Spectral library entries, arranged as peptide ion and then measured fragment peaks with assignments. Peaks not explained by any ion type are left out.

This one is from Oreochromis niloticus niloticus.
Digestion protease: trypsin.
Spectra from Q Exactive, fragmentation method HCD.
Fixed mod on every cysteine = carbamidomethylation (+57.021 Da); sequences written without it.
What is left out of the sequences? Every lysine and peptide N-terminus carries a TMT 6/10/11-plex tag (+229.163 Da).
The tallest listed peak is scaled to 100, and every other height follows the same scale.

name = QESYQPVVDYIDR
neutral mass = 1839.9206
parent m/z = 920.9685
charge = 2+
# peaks
175.1194:100 <y1>
566.2947:66 <y4>
230.1705:54 <tag ion>
865.4274:47 <b5>
358.2295:32 <b1>
487.2726:29 <b2>
136.0760:22 <immonium Y>
574.3067:21 <b3>
976.5129:20 <y8>
737.3680:20 <b4>
330.2344:15 <a1>
1275.6486:15 <b9>
411.2248:13 <internal PVVD>
912.4577:13 <p-NH3^2>
1354.6637:11 <y11>
837.4293:10 <a5>
709.3726:10 <a4>
169.1338:9 <internal PV-CO>
197.1288:9 <internal PV>
273.1196:9 <y2-NH3>
158.0927:9 <y1-NH3>
112.0875:8 <immonium R-NH3>
1061.5444:8 <b7>
459.2768:8 <a2>
1483.7153:8 <y12>
1666.8146:8 <b12>
681.3215:6 <y5>
1104.5660:5 <y9>
556.2938:5 <b3-H2O>
101.0718:4 <immonium Q>
279.0983:4 <internal DY>
403.2317:4 <y3>
719.3582:4 <b4-H2O>
Estimated confidence: 0.99

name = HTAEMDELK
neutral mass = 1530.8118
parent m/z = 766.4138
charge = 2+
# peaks
230.1706:100 <tag ion>
376.2766:39 <y1>
367.2303:24 <b1>
618.4041:18 <y3>
1165.5980:16 <y8>
914.4260:11 <b6>
489.3616:10 <y2>
339.2348:10 <a1>
668.3588:10 <b4>
1064.5524:8 <y7>
468.2786:8 <b2>
539.3158:8 <b3>
110.0719:8 <immonium H>
993.5157:7 <y6>
1043.4681:6 <b7>
864.4743:6 <y5>
733.4326:6 <y4>
1156.5460:4 <b8>
799.3957:3 <b5>
600.3966:2 <y3-H2O>
Estimated confidence: 0.99

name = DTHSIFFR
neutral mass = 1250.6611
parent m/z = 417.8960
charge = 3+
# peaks
110.0718:100 <immonium H>
345.1978:34 <b1>
120.0812:34 <immonium F>
446.2453:27 <b2>
669.3737:25 <y5>
469.2571:25 <y3>
175.1194:25 <y1>
292.1560:15 <b3^2>
305.1613:14 <y2-NH3>
582.3412:13 <y4>
173.1289:13 <internal SI-CO>
335.6721:10 <b4^2>
267.1497:10 <internal FF-CO>
326.6666:9 <b4-H2O^2>
158.0928:8 <y1-NH3>
411.8915:8 <p-H2O^3>
322.1890:7 <y2>
428.2356:7 <b2-H2O>
452.2301:6 <y3-NH3>
230.1705:6 <tag ion>
239.1142:5 <internal TH>
201.1238:5 <internal SI>
112.0873:4 <immonium R-NH3>
295.1448:4 <internal FF>
583.3041:3 <b3>
394.7139:3 <y6-H2O^2>
348.1919:3 <internal SIF>
651.3640:3 <y5-H2O>
211.1195:3 <internal TH-CO>
555.3105:2 <a3>
233.1650:2 <internal IF-CO>
383.2090:2 <b5-H2O^2>
261.1600:2 <internal IF>
403.7199:2 <y6^2>
225.0988:1 <internal HS>
Estimated confidence: 0.99

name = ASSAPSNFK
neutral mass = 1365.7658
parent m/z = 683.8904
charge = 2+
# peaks
230.1705:100 <tag ion>
821.4740:45 <y5>
546.3099:39 <b4>
475.2724:27 <b3>
301.2078:24 <b1>
376.2765:23 <y1>
273.2129:17 <a1>
518.3149:17 <a4>
388.2406:15 <b2>
1066.5750:13 <y8>
523.3450:13 <y2>
674.8853:9 <p-H2O^2>
892.5106:8 <y6>
637.3873:8 <y3>
844.4348:7 <b7>
447.2772:7 <a3>
991.5065:6 <b8>
360.2454:5 <a2>
528.2993:5 <b4-H2O>
299.1356:4 <internal PSN>
730.3936:3 <b6>
724.4230:3 <y4>
120.0811:3 <immonium F>
457.2630:3 <b3-H2O>
411.2409:3 <y5^2>
Estimated confidence: 0.99

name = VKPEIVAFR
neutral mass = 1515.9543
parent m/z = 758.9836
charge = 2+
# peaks
230.1697:100 <tag ion>
175.1187:60 <y1>
562.8754:22 <b6^2>
456.7986:19 <b4^2>
831.4711:19 <y7>
598.3936:18 <b7^2>
513.3417:15 <b5^2>
686.4956:15 <b2>
329.2380:14 <b1>
750.4711:14 <p-NH3^2>
605.3766:13 <y5>
120.0807:12 <immonium F>
301.2432:12 <a1>
158.0922:11 <y1-NH3>
1188.7285:10 <y8>
112.0870:8 <immonium R-NH3>
912.5911:8 <b4>
305.1602:7 <y2-NH3>
658.5012:7 <a2>
1195.7804:6 <b7>
1025.6735:6 <b5>
1124.7432:6 <b6>
393.2235:5 <y3>
594.8680:5 <y8^2>
227.1022:5 <internal PE>
671.9265:4 <b8^2>
340.1867:4 <internal PEI>
884.5967:4 <a4>
Estimated confidence: 0.99